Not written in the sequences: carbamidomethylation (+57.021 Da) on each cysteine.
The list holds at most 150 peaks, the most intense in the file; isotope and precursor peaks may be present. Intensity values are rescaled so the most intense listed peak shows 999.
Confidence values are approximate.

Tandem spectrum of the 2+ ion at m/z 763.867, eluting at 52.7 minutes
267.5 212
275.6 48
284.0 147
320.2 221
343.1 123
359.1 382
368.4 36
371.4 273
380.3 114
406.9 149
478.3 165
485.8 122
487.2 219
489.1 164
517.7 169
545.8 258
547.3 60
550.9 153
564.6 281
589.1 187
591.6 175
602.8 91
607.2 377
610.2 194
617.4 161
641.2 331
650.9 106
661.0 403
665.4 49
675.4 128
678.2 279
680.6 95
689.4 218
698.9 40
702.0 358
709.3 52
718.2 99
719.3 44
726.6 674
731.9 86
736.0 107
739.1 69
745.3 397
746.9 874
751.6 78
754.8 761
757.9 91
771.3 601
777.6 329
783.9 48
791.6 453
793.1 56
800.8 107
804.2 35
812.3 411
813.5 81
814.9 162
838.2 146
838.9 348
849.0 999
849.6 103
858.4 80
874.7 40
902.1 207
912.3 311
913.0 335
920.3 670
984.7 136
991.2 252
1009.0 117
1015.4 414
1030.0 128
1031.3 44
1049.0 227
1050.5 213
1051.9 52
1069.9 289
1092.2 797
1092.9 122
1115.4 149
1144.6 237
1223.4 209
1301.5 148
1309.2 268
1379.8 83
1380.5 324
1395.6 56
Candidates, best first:
- MGDMTAELAELFAK, probability 0.99
Chemical formula: C66H107N15O22S2
Calculated mass: 1525.7157 Da
Intensity explained: 30%
Bond coverage: 9 of 13
Species: Trichococcus patagoniensis
Order taken from the database: G2-D3, A9-E10, L11-A13
Interpreted peaks:
mz,ion
478.3,y4+
678.2,y6+
791.6,y7+
920.3,y8+
991.2,y9+
1092.2,y10+
1223.4,y11+
1395.6,y13+
736.0,b7+
849.0,b8+
1380.5,b13+
718.2,b7-H2O+
1031.3,b10-H2O+
406.9,a4+
589.1,b6-H2O+ or y5-H2O+
607.2,y5+ or b6+
754.8,prec-H2O++
719.3,b7-H2O+ iso1

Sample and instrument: The sample was sourced from Trichococcus patagoniensis. Sample conditions: strain: DSM 18806T; material: cells; treatment: growth at 30 °C; extract: French press lysate, in-gel tryptic digest; fraction: gel slice b. Protease: trypsin. Spectra were acquired by CID fragmentation; the instrument was LTQ Orbitrap. MS2 resolution: low (0.5 m/z tolerance).